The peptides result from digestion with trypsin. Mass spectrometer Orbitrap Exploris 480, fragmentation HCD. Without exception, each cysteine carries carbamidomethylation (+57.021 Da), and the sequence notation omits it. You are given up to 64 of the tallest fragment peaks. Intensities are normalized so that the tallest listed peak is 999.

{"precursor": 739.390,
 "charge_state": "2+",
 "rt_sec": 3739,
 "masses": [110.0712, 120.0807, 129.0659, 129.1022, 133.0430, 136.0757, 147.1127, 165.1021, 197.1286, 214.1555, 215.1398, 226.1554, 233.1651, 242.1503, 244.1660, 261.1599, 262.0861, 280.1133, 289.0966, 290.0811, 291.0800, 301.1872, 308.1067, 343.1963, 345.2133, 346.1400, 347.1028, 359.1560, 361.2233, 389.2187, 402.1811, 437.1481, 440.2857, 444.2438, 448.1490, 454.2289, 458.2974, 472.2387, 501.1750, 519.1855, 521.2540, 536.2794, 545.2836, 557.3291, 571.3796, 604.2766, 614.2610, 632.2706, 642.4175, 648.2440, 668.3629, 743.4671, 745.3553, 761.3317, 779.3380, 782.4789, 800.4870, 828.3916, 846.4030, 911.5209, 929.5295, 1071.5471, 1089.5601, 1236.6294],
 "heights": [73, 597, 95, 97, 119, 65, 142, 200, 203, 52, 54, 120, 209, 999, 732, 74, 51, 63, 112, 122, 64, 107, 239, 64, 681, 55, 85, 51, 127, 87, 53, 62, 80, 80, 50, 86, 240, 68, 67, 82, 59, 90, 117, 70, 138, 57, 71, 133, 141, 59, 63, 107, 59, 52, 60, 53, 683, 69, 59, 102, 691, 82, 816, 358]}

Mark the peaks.
147.1127 y1+ +K | 244.1660 y2+ +P | 345.2133 y3+ +T | 458.2974 y4+ +I | 571.3796 y5+ +I | 642.4175 y6+ +A | 743.4671 y7+ +T | 800.4870 y8+ +G | 929.5295 y9+ +E | 1089.5601 y10+ +C | 545.2836 y10++ | 1236.6294 y11+ +F | 129.0659 b2+ +GA | 242.1503 b3+ +L | 389.2187 b4+ +F | 129.1022 y1-H2O+ | 226.1554 y2-H2O+ | 440.2857 y4-H2O+ | 782.4789 y8-H2O+ | 911.5209 y9-H2O+ | 1071.5471 y10-H2O+ | 536.2794 y10-H2O++ | 214.1555 a3+ | 361.2233 a4+ | 197.1286 int IT-H2O | 215.1398 int IT | 233.1651 int LF-CO | 261.1599 int LF | 262.0861 int CE-CO | 280.1133 int FC-CO | 290.0811 int CE | 308.1067 int FC | 343.1963 int GTAI | 347.1028 int CEG | 359.1560 int EGTA | 437.1481 int FCE | 448.1490 int CEGT | 120.0807 immonium F | 133.0430 immonium C(cam)

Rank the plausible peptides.
GALFCEGTAIITPK (0.99)

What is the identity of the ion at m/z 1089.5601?
m/z 1089.5601, ion y10+, the last 10 residues (CEGTAIITPK), charge 1+.

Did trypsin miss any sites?
There are none.

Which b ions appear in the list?
b2, b3 and b4.

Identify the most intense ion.
That's b3+ at m/z 242.1503, in other words the first 3 residues (GAL), charge 1+.